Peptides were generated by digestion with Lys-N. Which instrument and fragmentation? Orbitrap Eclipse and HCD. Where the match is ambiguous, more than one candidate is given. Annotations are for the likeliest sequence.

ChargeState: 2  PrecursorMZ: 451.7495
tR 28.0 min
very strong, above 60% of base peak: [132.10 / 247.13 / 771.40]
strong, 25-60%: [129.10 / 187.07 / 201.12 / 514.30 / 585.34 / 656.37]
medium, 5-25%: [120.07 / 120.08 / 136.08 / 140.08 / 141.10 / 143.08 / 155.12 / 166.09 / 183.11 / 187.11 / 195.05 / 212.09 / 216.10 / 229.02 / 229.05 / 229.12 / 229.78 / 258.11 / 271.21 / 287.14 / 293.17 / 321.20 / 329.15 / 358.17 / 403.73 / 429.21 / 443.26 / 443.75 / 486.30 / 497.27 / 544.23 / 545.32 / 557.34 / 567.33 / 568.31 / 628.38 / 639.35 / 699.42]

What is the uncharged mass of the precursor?
Mass (neutral) 901.484 Da, computed as (m/z − 1.00728) × 2.

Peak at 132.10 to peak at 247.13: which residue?
The separation is 115.03, consistent with aspartate (D) at residue mass 115.03.

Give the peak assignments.
132.10  y1
247.13  y2
443.26  b4
514.30  b5
585.34  b6
293.17  b6²⁺
656.37  b7
771.40  b8
229.12  y2-H2O
497.27  b5-NH3
567.33  b6-H2O
568.31  b6-NH3
639.35  b7-NH3
486.30  a5
557.34  a6
628.38  a7
143.08  internal AA
187.07  internal AD
187.11  internal VS
216.10  internal SQ
258.11  internal AAD
287.14  internal SQA
329.15  internal AAAD
358.17  internal SQAA

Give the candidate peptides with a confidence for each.
KVSQAAADL - 99%